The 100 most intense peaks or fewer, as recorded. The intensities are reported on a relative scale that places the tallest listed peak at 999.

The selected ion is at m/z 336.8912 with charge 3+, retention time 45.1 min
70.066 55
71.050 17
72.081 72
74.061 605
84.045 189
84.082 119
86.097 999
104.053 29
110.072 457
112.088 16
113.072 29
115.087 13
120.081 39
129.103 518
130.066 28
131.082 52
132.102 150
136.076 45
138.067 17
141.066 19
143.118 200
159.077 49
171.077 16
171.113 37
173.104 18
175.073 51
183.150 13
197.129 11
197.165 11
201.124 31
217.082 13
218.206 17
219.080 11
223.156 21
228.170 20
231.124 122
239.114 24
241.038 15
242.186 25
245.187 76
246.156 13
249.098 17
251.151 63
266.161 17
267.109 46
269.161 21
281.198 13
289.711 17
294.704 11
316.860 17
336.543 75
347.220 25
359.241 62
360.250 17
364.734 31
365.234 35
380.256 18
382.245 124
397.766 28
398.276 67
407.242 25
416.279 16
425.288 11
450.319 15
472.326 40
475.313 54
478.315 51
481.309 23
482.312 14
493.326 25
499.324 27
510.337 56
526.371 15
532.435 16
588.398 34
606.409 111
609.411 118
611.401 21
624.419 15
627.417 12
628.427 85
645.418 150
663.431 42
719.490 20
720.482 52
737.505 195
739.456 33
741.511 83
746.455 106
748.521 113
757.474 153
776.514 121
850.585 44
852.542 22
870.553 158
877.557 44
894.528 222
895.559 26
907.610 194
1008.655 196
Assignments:
132.102 → y1 +L
245.187 → y2 +L
382.245 → y3 +H
510.337 → y4 +K
609.411 → y5 +V
737.505 → y6 +K
850.585 → y7 +L
907.610 → y8 +G
159.077 → b2 +TG
499.324 → b5 +LKV
627.417 → b6 +K
877.557 → b8 +HL
720.482 → y6-NH3
141.066 → b2-H2O
481.309 → b5-H2O
74.061 → a1
131.082 → a2
1008.655 → parent
143.118 → internal GL-CO
171.113 → internal GL
223.156 → internal HL-CO
228.170 → internal KV
242.186 → internal LK
251.151 → internal HL
266.161 → internal KH
398.276 → internal GLKV
478.315 → internal VKHL
493.326 → internal KVKH
72.081 → immonium V
84.082 → immonium K-NH3
86.097 → immonium L/I
110.072 → immonium H
482.312 → b5-H2O isotope
ID: TGLKVKHLL, probability 0.99
Mods: none
Chemical formula: C47H85N13O11
Calculated mass: 1007.6492 Da
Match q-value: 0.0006
From protein: Tyrosine-protein phosphatase non-receptor type 14 (PTPN14, Q15678)
Residues: 1054-1062
Protein's organism: Homo sapiens
Residues the ladder does not order: none

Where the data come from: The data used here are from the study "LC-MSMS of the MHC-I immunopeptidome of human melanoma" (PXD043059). Origin (species): Homo sapiens. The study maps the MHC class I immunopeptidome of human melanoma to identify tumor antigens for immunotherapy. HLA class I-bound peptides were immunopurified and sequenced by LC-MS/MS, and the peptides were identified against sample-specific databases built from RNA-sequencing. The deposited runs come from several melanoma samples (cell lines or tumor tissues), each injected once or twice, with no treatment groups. Sample details: extract: MHC class I immunoprecipitated peptides. No enzymatic digestion preceded the measurement of these peptides. Spectrometer: orbitrap.